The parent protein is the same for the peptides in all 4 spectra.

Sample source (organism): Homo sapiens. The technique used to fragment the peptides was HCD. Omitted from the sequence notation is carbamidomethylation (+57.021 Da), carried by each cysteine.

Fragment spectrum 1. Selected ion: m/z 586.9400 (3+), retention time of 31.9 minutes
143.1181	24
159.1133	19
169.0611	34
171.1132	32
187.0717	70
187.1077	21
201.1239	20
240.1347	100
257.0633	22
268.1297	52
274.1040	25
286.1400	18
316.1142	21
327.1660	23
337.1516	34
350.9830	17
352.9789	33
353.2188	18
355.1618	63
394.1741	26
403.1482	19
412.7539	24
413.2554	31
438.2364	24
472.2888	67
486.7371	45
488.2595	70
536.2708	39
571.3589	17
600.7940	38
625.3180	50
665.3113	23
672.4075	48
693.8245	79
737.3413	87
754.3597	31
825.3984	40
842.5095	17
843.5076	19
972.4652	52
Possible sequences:
1. EGVSGEEVFAEHGGQAR | confident
Assignments:
* 159.1133 = internal VS-CO
* 169.0611 = b2-H2O
* 187.0717 = b2
* 187.1077 = internal VS
* 268.1297 = b3-H2O
* 274.1040 = internal SGE
* 286.1400 = b3
* 316.1142 = internal GEE
* 355.1618 = b4-H2O
* 403.1482 = internal SGEE
* 486.7371 = y9^2
* 488.2595 = y5
* 536.2708 = y10^2
* 600.7940 = y11^2
* 625.3180 = y6
* 665.3113 = y12^2
* 693.8245 = y13^2
* 737.3413 = y14^2
* 754.3597 = y7
* 825.3984 = y8
* 972.4652 = y9

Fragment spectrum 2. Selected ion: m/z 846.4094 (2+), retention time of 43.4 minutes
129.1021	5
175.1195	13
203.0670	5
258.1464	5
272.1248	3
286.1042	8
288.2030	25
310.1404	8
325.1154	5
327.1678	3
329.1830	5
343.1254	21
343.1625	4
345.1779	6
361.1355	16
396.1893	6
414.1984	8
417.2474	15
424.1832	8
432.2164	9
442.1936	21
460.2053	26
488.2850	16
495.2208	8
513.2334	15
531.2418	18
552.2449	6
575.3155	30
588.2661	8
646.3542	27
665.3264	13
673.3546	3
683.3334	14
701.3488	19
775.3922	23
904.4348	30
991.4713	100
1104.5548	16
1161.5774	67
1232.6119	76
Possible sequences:
1. N[Deamidated]STGVAGLSEEASAELR | confident
Assignments:
* 175.1195 = y1
* 203.0670 = b2
* 258.1464 = internal TGV
* 286.1042 = b3-H2O
* 288.2030 = y2
* 329.1830 = internal TGVA
* 343.1254 = b4-H2O
* 345.1779 = internal STGV
* 361.1355 = b4
* 417.2474 = y3
* 442.1936 = b5-H2O
* 460.2053 = b5
* 488.2850 = y4
* 513.2334 = b6-H2O
* 531.2418 = b6
* 575.3155 = y5
* 588.2661 = b7
* 646.3542 = y6
* 673.3546 = a8
* 683.3334 = b8-H2O
* 701.3488 = b8
* 775.3922 = y7
* 904.4348 = y8
* 991.4713 = y9
* 1104.5548 = y10
* 1161.5774 = y11
* 1232.6119 = y12

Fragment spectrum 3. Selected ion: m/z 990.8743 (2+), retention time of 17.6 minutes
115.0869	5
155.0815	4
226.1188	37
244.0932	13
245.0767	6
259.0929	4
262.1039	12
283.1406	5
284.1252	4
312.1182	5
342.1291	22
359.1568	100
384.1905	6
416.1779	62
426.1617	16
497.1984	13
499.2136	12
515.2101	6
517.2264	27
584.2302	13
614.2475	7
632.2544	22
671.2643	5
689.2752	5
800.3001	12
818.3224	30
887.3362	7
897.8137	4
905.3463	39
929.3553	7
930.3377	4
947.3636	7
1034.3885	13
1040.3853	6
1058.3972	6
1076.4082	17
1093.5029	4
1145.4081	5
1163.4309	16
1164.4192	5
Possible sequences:
1. EEAGGASSEEESGEDTGPQD | confident
Assignments:
* 155.0815 = internal GP
* 226.1188 = internal PQ
* 244.0932 = y2-H2O
* 245.0767 = y2-NH3
* 259.0929 = b2
* 262.1039 = y2
* 283.1406 = internal GPQ
* 312.1182 = b3-H2O
* 342.1291 = y3-NH3
* 359.1568 = y3
* 384.1905 = internal TGPQ
* 416.1779 = y4
* 426.1617 = b5-H2O
* 497.1984 = b6-H2O
* 499.2136 = y5-H2O
* 515.2101 = b6
* 517.2264 = y5
* 584.2302 = b7-H2O
* 614.2475 = y6-H2O
* 632.2544 = y6
* 671.2643 = b8-H2O
* 689.2752 = b8
* 800.3001 = b9-H2O
* 818.3224 = b9
* 887.3362 = y9-H2O
* 905.3463 = y9
* 929.3553 = b10-H2O
* 947.3636 = b10
* 1034.3885 = y10
* 1058.3972 = b11-H2O
* 1076.4082 = b11
* 1163.4309 = b12

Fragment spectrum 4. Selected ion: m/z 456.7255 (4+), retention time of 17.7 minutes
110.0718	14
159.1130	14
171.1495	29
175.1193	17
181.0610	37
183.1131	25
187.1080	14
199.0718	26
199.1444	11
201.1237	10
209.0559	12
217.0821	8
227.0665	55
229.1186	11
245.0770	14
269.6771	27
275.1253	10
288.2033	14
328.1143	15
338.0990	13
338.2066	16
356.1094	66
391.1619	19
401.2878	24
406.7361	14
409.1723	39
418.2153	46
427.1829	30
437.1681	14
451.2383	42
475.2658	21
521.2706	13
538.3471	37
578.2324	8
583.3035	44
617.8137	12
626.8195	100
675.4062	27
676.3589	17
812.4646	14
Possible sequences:
1. EDEVVSSEHHHHILR | confident
Assignments:
* 110.0718 = H immonium
* 159.1130 = internal VS-CO
* 171.1495 = internal VV-CO
* 175.1193 = y1
* 187.1080 = internal VS
* 199.1444 = internal VV
* 201.1237 = internal EV-CO
* 217.0821 = a2
* 227.0665 = b2-H2O
* 229.1186 = internal EV
* 245.0770 = b2
* 269.6771 = y4^2
* 275.1253 = internal HH
* 288.2033 = y2
* 338.2066 = y5^2
* 356.1094 = b3-H2O
* 401.2878 = y3
* 406.7361 = y6^2
* 418.2153 = y10^3
* 451.2383 = y11^3
* 475.2658 = y7^2
* 538.3471 = y4
* 583.3035 = y9^2
* 617.8137 = y10-H2O^2
* 626.8195 = y10^2
* 675.4062 = y5
* 676.3589 = y11^2
* 812.4646 = y6

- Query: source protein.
  Sarcoplasmic reticulum histidine-rich calcium-binding protein (HRC, P23327).

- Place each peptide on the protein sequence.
  NSTGVAGLSEEASAELR (42-58), EGVSGEEVFAEHGGQAR (116-132), EDEVVSSEHHHHILR (165-179), EEAGGASSEEESGEDTGPQD (595-614).

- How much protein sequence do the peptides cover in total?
  The protein has 699 residues and they cover 69 of them (10%).